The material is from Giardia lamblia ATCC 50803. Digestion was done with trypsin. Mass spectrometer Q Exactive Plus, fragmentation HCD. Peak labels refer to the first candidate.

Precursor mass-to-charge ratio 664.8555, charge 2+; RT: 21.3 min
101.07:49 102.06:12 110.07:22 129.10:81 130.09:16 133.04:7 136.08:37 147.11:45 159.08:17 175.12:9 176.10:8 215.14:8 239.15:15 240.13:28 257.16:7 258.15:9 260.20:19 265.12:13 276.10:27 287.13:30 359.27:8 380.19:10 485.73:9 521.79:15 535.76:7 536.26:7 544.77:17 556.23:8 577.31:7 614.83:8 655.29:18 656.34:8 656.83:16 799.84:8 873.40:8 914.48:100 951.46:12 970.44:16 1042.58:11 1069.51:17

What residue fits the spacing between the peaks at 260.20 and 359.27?
The observed gap, 99.07, agrees with the residue mass of valine (V), 99.07.

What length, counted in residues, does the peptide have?
It has 12 residues.

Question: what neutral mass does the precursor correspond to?
1327.696 Da [(m/z − 1.00728) × 2].

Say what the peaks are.
  914.48 y(8)
  129.10 y(1)-H2O
  101.07 imm. Q
  147.11 y(1)
  287.13 b(3)
  260.20 y(2)
  159.08 b(2)
  1069.51 b(10)
  130.09 y(1)-NH3
  970.44 b(9)
  521.79 y(9)²⁺
  102.06 imm. E
  1042.58 y(9)
  485.73 b(9)²⁺
  556.23 int PEEAE
  656.34 parent-NH3²⁺
  359.27 y(3)
  257.16 int QK
  577.31 y(10)-NH3²⁺

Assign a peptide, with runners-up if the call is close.
#1 TGQKPEEAEVIK: 0.99